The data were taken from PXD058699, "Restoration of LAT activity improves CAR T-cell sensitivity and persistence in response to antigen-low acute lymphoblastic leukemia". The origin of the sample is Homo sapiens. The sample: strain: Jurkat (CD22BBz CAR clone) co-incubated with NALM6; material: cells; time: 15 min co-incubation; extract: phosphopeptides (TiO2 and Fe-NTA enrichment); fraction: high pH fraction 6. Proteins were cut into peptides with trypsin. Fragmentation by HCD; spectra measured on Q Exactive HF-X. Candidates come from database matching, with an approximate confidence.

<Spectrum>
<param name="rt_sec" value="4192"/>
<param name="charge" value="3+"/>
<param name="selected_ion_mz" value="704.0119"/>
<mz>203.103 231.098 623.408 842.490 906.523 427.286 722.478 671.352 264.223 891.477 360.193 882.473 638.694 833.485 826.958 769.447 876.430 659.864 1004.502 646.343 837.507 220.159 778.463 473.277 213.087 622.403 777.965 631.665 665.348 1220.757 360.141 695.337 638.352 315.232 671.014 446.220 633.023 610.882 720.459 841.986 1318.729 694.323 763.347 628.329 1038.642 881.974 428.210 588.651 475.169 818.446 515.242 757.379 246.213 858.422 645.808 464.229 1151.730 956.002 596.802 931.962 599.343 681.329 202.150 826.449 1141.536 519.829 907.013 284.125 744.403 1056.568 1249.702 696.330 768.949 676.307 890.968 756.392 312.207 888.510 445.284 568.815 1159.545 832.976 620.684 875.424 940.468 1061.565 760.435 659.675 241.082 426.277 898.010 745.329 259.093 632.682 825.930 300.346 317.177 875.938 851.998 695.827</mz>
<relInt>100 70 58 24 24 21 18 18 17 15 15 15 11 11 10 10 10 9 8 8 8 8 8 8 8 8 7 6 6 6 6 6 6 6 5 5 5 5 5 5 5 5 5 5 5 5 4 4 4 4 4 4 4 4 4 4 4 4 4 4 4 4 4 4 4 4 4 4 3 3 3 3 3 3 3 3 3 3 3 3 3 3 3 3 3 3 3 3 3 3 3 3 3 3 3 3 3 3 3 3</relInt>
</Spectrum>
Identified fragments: 264.223 [y2]; 427.286 [y3]; 623.408 [y5]; 312.207 [y5++]; 722.478 [y6]; 837.507 [y7]; 1004.502 [y8]; 568.815 [y9++]; 1249.702 [y10]; 875.938 [y14++]; 940.468 [y15++]; 231.098 [b2]; 360.141 [b3]; 475.169 [b4]; 694.323 [b6]; 246.213 [y2-H2O]; 906.523 [y8-H3PO4]; 1038.642 [y9-H3PO4]; 519.829 [y9-H3PO4++]; 1151.730 [y10-H3PO4]; 1318.729 [y11-H3PO4]; 659.864 [y11-H3PO4++]; 769.447 [y13-H3PO4++]; 826.958 [y14-H3PO4++]; 891.477 [y15-H3PO4++]; 931.962 [y15-NH3++]; 956.002 [y16-H3PO4++]; 213.087 [b2-H2O]; 676.307 [b6-H2O]; 763.347 [b7-H3PO4]; 876.430 [b8-H3PO4]; 203.103 [a2]; 671.352 [precursor-H3PO4+++]; 202.150 [internal SK[Label:2H(4)]-H2O]; 220.159 [internal SK[Label:2H(4)]]; 241.082 [internal EE-H2O]; 259.093 [internal EE]; 360.193 [internal PVY]; 464.229 [internal EDSK[Label:2H(4)]]; 473.277 [internal PVYL]
Proposed peptide: TEEDSK[Label:2H(4)]S[Phospho]IK[Label:2H(4)]S[Phospho]DVPVYLK[Label:2H(4)] (95%)
Elemental formula: C85H130[2H]12N20O37P2; Theoretical neutral mass: 2109.0073 Da; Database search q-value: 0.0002; Protein: Centrosomal protein of 170 kDa (CEP170, Q5SW79); Taxon: Homo sapiens; Measured neutral mass: 2109.014 Da